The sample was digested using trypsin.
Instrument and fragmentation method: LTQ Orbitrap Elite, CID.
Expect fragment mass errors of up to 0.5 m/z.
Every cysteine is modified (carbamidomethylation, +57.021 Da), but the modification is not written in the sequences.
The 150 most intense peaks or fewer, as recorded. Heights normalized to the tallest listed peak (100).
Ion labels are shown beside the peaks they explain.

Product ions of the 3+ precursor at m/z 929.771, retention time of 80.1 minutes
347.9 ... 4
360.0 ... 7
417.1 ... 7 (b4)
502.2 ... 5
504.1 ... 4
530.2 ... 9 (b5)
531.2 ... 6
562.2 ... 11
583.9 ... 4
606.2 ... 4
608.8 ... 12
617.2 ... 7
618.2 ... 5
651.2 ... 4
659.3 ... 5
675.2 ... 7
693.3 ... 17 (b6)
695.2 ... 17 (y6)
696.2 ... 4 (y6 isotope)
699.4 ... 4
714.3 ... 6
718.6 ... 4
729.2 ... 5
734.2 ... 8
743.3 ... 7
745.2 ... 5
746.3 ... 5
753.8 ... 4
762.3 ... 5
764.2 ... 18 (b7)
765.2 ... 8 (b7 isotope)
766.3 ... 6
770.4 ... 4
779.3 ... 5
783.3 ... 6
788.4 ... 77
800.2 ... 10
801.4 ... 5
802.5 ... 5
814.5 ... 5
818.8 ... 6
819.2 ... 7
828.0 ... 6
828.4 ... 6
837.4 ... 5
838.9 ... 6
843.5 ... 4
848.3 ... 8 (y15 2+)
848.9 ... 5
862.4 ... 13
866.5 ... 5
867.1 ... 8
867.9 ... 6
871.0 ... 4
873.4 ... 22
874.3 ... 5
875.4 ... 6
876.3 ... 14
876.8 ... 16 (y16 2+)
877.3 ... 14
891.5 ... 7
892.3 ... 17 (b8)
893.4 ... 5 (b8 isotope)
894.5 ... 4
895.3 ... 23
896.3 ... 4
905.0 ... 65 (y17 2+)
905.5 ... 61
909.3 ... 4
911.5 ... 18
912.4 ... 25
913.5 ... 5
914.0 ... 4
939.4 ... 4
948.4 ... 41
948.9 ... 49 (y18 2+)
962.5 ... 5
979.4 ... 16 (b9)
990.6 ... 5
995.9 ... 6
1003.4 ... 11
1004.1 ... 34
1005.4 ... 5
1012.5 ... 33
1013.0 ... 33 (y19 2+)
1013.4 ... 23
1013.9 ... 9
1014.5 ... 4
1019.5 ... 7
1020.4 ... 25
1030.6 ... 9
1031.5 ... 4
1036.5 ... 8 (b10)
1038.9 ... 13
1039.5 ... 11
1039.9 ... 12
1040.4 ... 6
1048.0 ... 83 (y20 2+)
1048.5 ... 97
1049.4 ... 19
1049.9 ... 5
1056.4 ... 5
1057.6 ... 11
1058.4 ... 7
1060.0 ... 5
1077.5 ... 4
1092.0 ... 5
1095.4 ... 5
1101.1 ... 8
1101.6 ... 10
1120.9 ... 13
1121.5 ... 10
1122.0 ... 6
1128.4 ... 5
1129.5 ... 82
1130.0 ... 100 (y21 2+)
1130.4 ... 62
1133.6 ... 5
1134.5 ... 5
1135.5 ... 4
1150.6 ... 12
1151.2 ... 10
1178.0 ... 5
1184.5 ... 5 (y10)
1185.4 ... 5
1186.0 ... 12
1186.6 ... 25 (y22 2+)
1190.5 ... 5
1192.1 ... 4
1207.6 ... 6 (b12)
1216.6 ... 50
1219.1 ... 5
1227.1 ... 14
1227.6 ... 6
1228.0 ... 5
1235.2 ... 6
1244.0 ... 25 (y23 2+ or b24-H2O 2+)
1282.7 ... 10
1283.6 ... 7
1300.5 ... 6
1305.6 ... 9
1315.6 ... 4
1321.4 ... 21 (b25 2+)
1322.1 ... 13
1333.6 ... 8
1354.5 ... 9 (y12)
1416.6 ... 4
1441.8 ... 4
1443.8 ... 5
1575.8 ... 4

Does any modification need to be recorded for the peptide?
No.

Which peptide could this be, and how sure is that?
GMIDLYAQSGGNIIAVEECAPDQAHK
Match probability: 99%

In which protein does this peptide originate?
UTP--glucose-1-phosphate uridylyltransferase (A4U53_05270, A0A179BGC6, Rhizobium leguminosarum), residues 148 to 173 (shared; other genes: 4).

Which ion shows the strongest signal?
The signal at m/z 1130.0 corresponds to y21 2+, namely the last 21 residues (YAQSGGNIIAVEECAPDQAHK), charge 2+.

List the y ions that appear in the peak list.
y6, y10, y12, y15, y16, y17, y18, y19, y20, y21 and y22.

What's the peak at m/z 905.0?
m/z: 905.0 | Ion: y17 2+ | Description: the last 17 residues (GGNIIAVEECAPDQAHK), charge 2+